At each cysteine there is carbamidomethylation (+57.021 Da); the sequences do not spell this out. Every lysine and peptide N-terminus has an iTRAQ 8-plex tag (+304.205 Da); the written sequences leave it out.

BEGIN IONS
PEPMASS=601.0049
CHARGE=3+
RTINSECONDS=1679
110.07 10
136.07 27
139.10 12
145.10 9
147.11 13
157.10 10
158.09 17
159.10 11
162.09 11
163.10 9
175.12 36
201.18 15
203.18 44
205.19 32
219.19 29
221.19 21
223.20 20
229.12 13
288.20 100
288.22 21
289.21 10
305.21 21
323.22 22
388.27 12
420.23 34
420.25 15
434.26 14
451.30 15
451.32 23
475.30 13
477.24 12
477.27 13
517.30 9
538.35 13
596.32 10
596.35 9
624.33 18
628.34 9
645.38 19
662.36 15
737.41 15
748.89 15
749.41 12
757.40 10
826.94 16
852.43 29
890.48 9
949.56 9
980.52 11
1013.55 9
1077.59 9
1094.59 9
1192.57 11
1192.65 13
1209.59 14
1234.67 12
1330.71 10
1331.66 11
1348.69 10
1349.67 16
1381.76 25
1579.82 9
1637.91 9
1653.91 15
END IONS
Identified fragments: y1 +R 175.12, y2 +L 288.20, y5 +KND 949.56, y9 1381.76, b1 +D 420.23, b3 +GF 624.33, b4 +I 737.41, b5 +D 852.43, b8^2 +KND 757.40, b8-NH3^2 748.89, a3 596.32, tag ion 305.21
Top candidate: DGFIDKNDLR (prob. 99%)
Molecular formula: C65[13C]14H129N21[15N]2O24; Matched intensity: 30%; Bond coverage: 6 of 9; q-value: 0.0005; Stretches of unproven order: G2-F3, K6-D8

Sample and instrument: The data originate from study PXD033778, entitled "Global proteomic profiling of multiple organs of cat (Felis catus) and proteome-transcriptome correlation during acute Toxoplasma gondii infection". The sample was taken from Felis catus. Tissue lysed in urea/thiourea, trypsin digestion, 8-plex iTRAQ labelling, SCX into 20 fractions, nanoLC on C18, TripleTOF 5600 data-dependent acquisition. Recorded for this sample: time: 7 days post-infection. The peptides come from proteins digested with trypsin. Mass spectrometer used: TripleTOF 5600.